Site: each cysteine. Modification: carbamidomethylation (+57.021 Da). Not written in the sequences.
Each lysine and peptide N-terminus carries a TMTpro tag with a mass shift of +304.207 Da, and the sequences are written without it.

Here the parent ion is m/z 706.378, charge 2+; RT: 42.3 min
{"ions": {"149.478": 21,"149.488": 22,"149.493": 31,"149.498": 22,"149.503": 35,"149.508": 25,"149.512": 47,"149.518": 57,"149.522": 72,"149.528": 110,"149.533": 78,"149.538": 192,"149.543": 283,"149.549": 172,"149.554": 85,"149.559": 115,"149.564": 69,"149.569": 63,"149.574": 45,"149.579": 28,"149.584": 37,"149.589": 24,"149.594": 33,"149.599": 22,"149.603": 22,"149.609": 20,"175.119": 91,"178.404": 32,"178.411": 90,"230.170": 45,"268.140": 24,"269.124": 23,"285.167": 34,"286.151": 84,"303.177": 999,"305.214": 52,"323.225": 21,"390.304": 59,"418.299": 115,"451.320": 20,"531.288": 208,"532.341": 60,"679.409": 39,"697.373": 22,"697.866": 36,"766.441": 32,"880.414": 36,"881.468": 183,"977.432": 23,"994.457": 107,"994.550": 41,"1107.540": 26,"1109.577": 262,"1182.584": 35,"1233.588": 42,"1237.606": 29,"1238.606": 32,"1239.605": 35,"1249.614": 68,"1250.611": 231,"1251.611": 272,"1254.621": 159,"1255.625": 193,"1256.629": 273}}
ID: INFSDLDQR - high, 99%
Calculated monoisotopic mass: 1410.7428 Da; Backbone bonds with an ion: 8 of 8; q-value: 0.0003; Taxon: Homo sapiens; Measured neutral mass: 1410.741 Da
Identified fragments:
* 303.177 = y2
* 1109.577 = b7
* 531.288 = y4
* 881.468 = b5
* 418.299 = b1
* 994.457 = y8
* 175.119 = y1
* 286.151 = y2-NH3
* 532.341 = b2
* 390.304 = a1
* 305.214 = tag ion
* 994.550 = b6
* 679.409 = b3
* 697.866 = precursor-NH3++
* 880.414 = y7
* 285.167 = y2-H2O
* 766.441 = b4
* 977.432 = y8-NH3
* 697.373 = precursor-H2O++

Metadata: Sample organism: Homo sapiens. Recorded for this sample: strain: HCT116; material: cell lysate; extract: soluble fraction after 48-58 °C heat gradient; multiplexed treatments: water control, O-acetyl-ADP-ribose, ADP-ribose, nicotinamide, NAD, AMP (1 mM each). The peptides result from digestion with trypsin. Mass spectrometer: Orbitrap Fusion Lumos. Fragmentation method: HCD.